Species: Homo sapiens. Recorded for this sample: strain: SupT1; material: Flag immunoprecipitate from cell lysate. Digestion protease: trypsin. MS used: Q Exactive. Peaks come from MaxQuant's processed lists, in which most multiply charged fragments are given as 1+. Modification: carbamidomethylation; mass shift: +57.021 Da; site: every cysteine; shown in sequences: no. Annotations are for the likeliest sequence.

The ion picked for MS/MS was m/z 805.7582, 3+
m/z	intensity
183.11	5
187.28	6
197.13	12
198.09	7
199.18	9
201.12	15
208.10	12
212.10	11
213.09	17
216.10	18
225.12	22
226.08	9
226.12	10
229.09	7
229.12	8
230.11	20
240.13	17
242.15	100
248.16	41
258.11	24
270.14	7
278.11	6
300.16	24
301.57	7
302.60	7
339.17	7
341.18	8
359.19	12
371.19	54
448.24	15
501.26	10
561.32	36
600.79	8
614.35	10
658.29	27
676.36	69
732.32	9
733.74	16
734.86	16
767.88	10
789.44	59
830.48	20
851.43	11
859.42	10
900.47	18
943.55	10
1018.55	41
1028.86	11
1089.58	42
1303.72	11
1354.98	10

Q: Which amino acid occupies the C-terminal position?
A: The residue is lysine (K).

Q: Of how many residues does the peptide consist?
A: 21 residues in total.

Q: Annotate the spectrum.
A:
y2: 248.16
y4: 448.24
y5: 561.32
y6: 676.36
y7: 789.44
y9: 1018.55
y10: 1089.58
y12: 1303.72
b2: 242.15
b3: 371.19
y3-H2O: 359.19
y8-NH3: 900.47
y9-NH3++: 501.26
b2-NH3: 225.12
LD-CO internal: 201.12
TQ-H2O internal: 212.10
LD internal: 229.12
TQ internal: 230.11
QE internal: 258.11
DLA internal: 300.16

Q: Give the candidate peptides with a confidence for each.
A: IQELQNEKETLATQLDLAETK (near certain, 99%)

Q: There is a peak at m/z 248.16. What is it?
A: Ion: y2. m/z: 248.16. Corresponds to the last 2 residues (TK), charge 1+.

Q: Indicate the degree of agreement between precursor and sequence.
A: The computed m/z is 805.7586; the error is therefore -0.5 ppm.

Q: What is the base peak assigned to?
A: For m/z 242.15, the assignment is b2: the first 2 residues (IQ), charge 1+.